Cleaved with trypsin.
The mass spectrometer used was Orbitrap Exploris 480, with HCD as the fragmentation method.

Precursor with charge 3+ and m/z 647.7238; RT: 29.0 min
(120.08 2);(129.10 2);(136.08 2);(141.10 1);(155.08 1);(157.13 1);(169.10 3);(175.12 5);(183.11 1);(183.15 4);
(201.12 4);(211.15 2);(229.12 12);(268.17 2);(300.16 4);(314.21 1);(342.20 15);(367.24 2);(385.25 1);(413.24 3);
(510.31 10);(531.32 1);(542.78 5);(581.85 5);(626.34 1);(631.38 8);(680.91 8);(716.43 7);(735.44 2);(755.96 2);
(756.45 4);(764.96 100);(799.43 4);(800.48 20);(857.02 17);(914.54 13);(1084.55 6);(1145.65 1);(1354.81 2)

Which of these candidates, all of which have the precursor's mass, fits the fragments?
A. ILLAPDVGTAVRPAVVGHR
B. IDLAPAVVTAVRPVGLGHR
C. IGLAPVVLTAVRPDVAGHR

Answer: B (IDLAPAVVTAVRPVGLGHR). The counts of b and y ions that match are 4 for A, 13 for B and 2 for C.

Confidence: 99%
Annotated peaks: 141.10 -> int AP-CO, 169.10 -> int AP, 175.12 -> y(1), 201.12 -> a(2), 229.12 -> b(2), 268.17 -> int PAV, 300.16 -> int DLA, 314.21 -> a(3), 342.20 -> b(3), 367.24 -> int PAVV, 385.25 -> a(4), 413.24 -> b(4), 531.32 -> y(10)++, 581.85 -> y(11)++, 631.38 -> y(12)++, 680.91 -> y(13)++, 716.43 -> y(14)++, 755.96 -> y(15)-H2O++, 756.45 -> y(15)-NH3++, 764.96 -> y(15)++, 800.48 -> y(16)++, 857.02 -> y(17)++, 914.54 -> y(18)++, 1145.65 -> y(11)-NH3